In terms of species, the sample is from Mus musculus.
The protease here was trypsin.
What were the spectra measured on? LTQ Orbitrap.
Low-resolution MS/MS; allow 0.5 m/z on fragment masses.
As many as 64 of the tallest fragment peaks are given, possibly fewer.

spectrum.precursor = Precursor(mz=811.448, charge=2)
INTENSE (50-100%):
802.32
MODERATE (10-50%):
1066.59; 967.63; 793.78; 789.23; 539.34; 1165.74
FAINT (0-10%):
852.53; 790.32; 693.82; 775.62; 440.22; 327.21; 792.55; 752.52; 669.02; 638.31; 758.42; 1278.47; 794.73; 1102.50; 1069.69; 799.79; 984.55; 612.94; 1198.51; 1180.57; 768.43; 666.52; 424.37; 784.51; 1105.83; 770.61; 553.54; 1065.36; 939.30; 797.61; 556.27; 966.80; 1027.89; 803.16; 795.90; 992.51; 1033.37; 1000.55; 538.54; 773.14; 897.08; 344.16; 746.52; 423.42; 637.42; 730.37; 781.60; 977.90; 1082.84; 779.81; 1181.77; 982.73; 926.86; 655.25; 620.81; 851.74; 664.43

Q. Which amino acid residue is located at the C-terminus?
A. Lysine, symbol K.

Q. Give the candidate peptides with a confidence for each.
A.
- QSQLVVDWLESIAK(+6), probability 99%

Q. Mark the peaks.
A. 802.32: precursor-H2O++, 1066.59: y9, 967.63: y8, 539.34: b5-NH3, 1165.74: y10, 852.53: y7, 440.22: b4-NH3, 327.21: b3-NH3, 752.52: b7-H2O, 638.31: b6-NH3, 1069.69: b9, 1180.57: b10-H2O, 666.52: y6, 424.37: y4, 770.61: b7, 553.54: y5, 556.27: b5, 344.16: b3, 637.42: b6-H2O

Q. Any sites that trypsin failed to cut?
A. No.

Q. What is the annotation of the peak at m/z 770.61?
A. m/z 770.61 is identified as b7, representing the first 7 residues (QSQLVVD), charge 1+.

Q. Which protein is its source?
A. Nuclear pore complex protein Nup107 (Nup107, Q8BH74), residues 266 to 279.

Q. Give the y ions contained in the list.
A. y4, y5, y6, y7, y8, y9 and y10.